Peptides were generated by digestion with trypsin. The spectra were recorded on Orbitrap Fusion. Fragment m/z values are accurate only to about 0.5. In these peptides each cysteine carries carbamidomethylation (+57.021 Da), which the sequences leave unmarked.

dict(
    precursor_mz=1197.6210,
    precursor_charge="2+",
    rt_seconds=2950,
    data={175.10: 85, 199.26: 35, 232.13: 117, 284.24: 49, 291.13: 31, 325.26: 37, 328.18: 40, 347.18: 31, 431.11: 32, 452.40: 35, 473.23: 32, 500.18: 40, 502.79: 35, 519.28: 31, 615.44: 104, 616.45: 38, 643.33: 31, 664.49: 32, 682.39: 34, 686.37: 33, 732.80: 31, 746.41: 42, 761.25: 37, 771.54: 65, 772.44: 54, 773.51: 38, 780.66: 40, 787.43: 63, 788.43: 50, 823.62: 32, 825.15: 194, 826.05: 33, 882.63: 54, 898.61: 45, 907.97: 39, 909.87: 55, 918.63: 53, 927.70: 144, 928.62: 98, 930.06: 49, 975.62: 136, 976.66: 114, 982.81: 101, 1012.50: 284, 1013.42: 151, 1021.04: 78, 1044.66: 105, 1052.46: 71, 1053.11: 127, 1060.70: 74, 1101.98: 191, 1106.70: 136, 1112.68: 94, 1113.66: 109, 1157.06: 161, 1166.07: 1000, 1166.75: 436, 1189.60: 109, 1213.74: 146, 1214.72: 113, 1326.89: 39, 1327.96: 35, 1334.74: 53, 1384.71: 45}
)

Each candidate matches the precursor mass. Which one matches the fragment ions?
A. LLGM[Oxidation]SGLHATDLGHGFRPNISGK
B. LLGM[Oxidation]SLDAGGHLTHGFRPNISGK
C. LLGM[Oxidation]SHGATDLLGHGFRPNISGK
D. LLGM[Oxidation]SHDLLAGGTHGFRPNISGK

Option B, LLGM[Oxidation]SLDAGGHLTHGFRPNISGK. Counting the matched b and y ions gives 11 for A, 17 for B, 10 for C and 13 for D.

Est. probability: 0.99
Peak annotations:
- a2, 199.26
- b3, 284.24
- y3, 291.13
- b4, 431.11
- y6, 615.44
- y6 M+1, 616.45
- b7, 746.41
- y7, 771.54
- y16++, 825.15
- y17++, 882.63
- y8, 918.63
- y9, 975.62
- y19++, 982.81
- y10, 1112.68
- parent-NH3++, 1189.60
- y11, 1213.74
- y11 M+1, 1214.72
- y12, 1326.89
- y12 M+1, 1327.96